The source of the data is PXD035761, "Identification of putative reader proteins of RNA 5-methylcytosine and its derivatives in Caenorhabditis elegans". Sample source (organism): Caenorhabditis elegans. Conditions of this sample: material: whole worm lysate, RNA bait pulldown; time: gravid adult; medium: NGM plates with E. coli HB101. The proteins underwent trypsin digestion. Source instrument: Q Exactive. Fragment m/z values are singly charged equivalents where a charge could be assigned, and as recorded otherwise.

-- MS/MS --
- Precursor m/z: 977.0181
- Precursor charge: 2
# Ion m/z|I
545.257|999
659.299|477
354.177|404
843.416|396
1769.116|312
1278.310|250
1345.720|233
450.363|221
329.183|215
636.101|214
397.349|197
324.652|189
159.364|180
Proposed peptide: GVQSILDGNILAINPGEDK
Confidence in the match: 60%
Alternatives: something unlisted, 40%
Assigned peaks: {"int. QSI": 329.183, "b_4-H2O": 354.177, "y_5": 545.257, "y_6": 659.299, "y_8": 843.416}